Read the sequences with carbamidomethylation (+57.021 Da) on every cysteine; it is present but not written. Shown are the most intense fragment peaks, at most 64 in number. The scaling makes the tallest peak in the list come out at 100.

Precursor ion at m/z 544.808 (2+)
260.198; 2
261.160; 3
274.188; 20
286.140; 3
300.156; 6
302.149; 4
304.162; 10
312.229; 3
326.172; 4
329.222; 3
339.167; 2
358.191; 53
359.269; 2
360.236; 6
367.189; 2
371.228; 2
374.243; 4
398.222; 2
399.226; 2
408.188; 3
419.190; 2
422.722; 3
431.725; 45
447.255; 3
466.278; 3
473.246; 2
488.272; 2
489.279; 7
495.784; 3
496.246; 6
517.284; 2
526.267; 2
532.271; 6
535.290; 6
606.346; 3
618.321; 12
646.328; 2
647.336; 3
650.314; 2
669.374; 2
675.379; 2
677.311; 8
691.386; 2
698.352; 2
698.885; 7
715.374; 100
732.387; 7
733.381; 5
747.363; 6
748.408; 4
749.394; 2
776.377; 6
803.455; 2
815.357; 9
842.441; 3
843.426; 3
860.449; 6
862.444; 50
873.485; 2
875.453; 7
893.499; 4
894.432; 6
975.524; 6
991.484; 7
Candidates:
1. LLFPEEGKR, high
Modified residues: none; Calculated monoisotopic mass: 1087.6026 Da; Cleavages seen: 6 of 8; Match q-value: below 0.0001; Species: Myxococcus xanthus; Residues the ladder does not order: G7-R9
Fragment assignments:
| m/z | ion |
|---|---|
| 261.160 | internal-LF |
| 358.191 | y6++ |
| 360.236 | y3 |
| 374.243 | b3 |
| 422.722 | y7-H2O++ |
| 431.725 | y7++ |
| 488.272 | y8++ |
| 489.279 | y4 |
| 618.321 | y5 |
| 698.352 | y6-NH3 |
| 715.374 | y6 |
| 862.444 | y7 |
| 975.524 | y8 |
Another precursor seems to contribute: QVQSILDER [z=2] - y2 304.162, y3 419.190, y4 532.271, y6 732.387, y7 860.449

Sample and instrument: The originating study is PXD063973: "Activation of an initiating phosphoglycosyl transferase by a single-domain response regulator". Sampled organism(s): Myxococcus xanthus DK 1622. Conditions of this sample: strain: DK1622 background; material: cells. Digestion protease: trypsin. Run on Orbitrap Exploris 480, fragmented with HCD.